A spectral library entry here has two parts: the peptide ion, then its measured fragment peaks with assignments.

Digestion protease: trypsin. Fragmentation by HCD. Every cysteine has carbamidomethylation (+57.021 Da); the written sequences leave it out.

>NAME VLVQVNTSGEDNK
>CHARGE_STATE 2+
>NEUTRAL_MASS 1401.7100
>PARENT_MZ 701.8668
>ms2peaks
[1190.560,10] = y11; [1145.562,15]; [1092.489,7]; [1091.507,10] = y10; [1075.484,9]; [1074.463,11] = y10-17; [1058.596,10]; [1032.472,15];
[963.439,29] = y9; [944.540,8]; [903.429,24]; [864.369,27] = y8; [847.337,7] = y8-17; [831.457,36]; [828.403,6]; [750.326,10] = y7;
[732.360,7]; [718.374,100]; [693.828,12]; [683.311,8]; [650.292,7]; [649.277,10] = y6; [585.311,26]; [571.284,10];
[562.243,10] = y5; [554.260,15]; [536.246,7]; [528.289,9]; [526.263,8]; [516.288,8]; [501.229,6]; [447.258,6];
[443.226,9] = int(QVNT); [441.172,13]; [424.148,6]; [376.185,6] = y3; [346.211,11]; [341.220,10] = int(LVQ); [331.198,8]; [330.142,10];
[313.115,8]; [312.229,10] = b3; [261.157,11] = y2; [242.096,6]; [232.113,9]; [228.134,32]; [216.098,23]; [215.114,7];
[214.101,6]; [213.160,64] = b2; [200.140,13]; [198.087,9]; [185.165,52] = a2; [184.109,6]; [175.119,17]; [167.082,9];
[159.092,10]; [147.113,11] = y1; [136.076,13]; [129.103,18] = y1-18; [129.066,11]; [117.103,6]; [110.072,10]; [101.071,23] = imm. Q
//
Chance of being right: 0.99

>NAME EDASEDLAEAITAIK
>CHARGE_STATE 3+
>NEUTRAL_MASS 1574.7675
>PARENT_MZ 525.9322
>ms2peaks
[816.486,52] = y8; [760.302,17] = b7; [745.448,100] = y7; [742.288,13] = b7-18; [727.432,24] = y7-18; [647.217,49] = b6; [639.330,27]; [629.209,35] = b6-18;
[616.404,98] = y6; [611.194,20]; [561.304,13]; [545.368,56] = y5; [514.180,15] = b5-18; [496.170,21]; [486.256,21]; [468.246,23];
[450.235,18]; [432.282,99] = y4; [403.148,35] = b4; [397.209,18]; [385.137,44] = b4-18; [367.126,24]; [357.212,33] = int(AITA); [357.141,16];
[355.162,15]; [339.203,26]; [332.109,68] = int(SED); [331.234,42] = y3; [316.115,22] = b3; [314.098,20] = int(SED-18); [298.104,24] = b3-18; [286.176,29] = int(AIT);
[272.125,14] = int(AEA); [270.109,16]; [268.165,35] = int(AIT-18); [260.197,56] = y2; [245.077,46] = b2; [234.146,13]; [229.119,16] = int(DL); [227.067,17] = b2-18;
[217.083,31] = a2; [215.139,15] = int(IT); [213.160,18]; [203.121,21]; [201.124,17] = int(DL-28); [201.087,57] = int(AE); [199.072,46]; [197.130,15] = int(IT-18);
[189.088,15]; [185.165,23]; [185.129,21] = int(LA); [181.062,16]; [175.120,15]; [173.092,50] = int(TA); [159.092,13]; [159.077,13] = int(AS);
[157.134,38] = int(LA-28); [155.082,17] = int(TA-18); [147.113,72] = y1; [136.076,62]; [130.087,32] = y1-17; [129.102,39] = y1-18; [120.081,47]; [110.072,25]
//
Chance of being right: 0.99

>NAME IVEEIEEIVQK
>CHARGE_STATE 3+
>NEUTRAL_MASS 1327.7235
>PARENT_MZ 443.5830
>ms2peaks
[745.411,10] = y6; [727.398,9] = y6-18; [661.373,7]; [646.329,6]; [616.367,24] = y5; [598.360,8] = y5-18; [584.327,6] = b5; [531.304,8];
[487.325,19] = y4; [474.281,4]; [471.246,45] = b4; [376.183,6]; [374.240,41] = y3; [372.177,22] = int(EEI); [358.161,17] = int(VEE); [354.167,16] = int(EEI-18);
[342.202,32] = b3; [339.203,8]; [326.171,7]; [324.193,5] = b3-18; [288.203,18]; [285.134,6]; [276.102,12]; [275.171,31] = y2;
[259.092,36]; [258.145,42] = y2-17; [257.161,24] = y2-18; [253.093,5]; [243.134,18]; [241.082,18]; [241.063,6]; [240.134,12];
[239.150,12]; [239.095,20]; [231.097,8]; [229.118,18]; [228.134,20]; [227.175,4]; [217.137,5]; [215.139,17];
[213.160,56] = b2; [213.088,5]; [213.069,13]; [211.107,7]; [204.135,10]; [201.124,12]; [199.181,7]; [197.128,17];
[185.165,55] = a2; [175.119,19]; [169.133,15]; [159.092,10]; [147.113,30] = y1; [136.076,8]; [130.087,20] = y1-17; [130.050,9];
[129.102,31] = y1-18; [129.066,8]; [120.081,21]; [117.103,9]; [110.072,40]; [104.053,15]; [102.056,100] = imm. E; [101.072,11] = imm. Q
//
Chance of being right: 0.99